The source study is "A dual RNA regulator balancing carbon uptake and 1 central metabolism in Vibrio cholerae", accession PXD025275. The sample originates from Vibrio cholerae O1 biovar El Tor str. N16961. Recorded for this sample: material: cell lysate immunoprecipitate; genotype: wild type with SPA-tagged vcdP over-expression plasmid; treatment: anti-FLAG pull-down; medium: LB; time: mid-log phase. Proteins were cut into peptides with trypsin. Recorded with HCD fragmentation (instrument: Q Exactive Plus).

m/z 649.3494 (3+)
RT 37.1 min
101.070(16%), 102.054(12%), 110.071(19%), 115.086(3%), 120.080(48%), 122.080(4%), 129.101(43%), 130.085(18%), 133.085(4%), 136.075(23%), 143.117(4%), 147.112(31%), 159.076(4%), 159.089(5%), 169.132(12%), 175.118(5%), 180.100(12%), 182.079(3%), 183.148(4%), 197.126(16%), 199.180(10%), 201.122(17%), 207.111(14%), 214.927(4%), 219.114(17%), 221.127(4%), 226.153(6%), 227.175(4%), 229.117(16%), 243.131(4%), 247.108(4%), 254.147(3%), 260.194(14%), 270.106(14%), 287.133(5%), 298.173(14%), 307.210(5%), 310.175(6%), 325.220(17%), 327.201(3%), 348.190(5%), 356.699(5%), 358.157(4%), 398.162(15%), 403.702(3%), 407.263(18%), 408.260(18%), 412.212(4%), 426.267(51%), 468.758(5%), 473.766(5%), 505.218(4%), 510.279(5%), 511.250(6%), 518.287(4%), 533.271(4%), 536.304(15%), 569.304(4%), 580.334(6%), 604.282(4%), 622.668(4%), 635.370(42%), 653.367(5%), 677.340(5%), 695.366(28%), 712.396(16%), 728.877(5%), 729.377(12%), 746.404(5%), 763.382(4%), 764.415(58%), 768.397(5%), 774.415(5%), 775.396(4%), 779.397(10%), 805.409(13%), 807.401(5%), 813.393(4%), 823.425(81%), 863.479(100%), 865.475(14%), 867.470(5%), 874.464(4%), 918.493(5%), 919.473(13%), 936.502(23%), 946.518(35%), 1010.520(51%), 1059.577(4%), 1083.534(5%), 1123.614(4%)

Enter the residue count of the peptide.
The peptide has 17 residues.

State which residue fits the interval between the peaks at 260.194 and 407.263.
The interval measures 147.069 and matches phenylalanine (F), residue mass 147.068.

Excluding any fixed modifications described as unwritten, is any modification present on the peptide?
Yes. Modification list: oxidation on M10.

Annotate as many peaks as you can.
147.112 [y1]; 260.194 [y2]; 407.263 [y3]; 536.304 [y4]; 635.370 [y5]; 764.415 [y6]; 863.479 [y7]; 1010.520 [y8]; 226.153 [b2]; 325.220 [b3]; 426.267 [b4]; 580.334 [b6]; 695.366 [b7]; 348.190 [b7++]; 823.425 [b8]; 412.212 [b8++]; 936.502 [b9]; 468.758 [b9++]; 1083.534 [b10]; 129.101 [y1-H2O]; 130.085 [y1-NH3]; 518.287 [y4-H2O]; 746.404 [y6-H2O]; 946.518 [y8-CH4SO]; 307.210 [b3-H2O]; 408.260 [b4-H2O]; 805.409 [b8-H2O]; 403.702 [b8-NH3++]; 918.493 [b9-H2O]; 919.473 [b9-NH3]; 533.271 [b10-H2O++]; 169.132 [internal PV-CO]; 197.126 [internal PV]; 201.122 [internal VT]; 219.114 [internal M(ox)V-CO]; 229.117 [internal VE]; 247.108 [internal M(ox)V]; 270.106 [internal PGD]; 298.173 [internal PVT]; 358.157 [internal EVE]; 398.162 [internal PGDQ]; 511.250 [internal PGDQL]; 101.070 [Q immonium]; 102.054 [E immonium]; 120.080 [F immonium]

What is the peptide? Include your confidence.
KPVTPGDQLM(ox)VEVEFLK (99%)

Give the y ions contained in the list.
y1, y2, y3, y4, y5, y6, y7 and y8.

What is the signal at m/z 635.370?
Ion y5 is the peak at m/z 635.370: the last 5 residues (VEFLK), charge 1+.

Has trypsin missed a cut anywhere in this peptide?
No missed sites.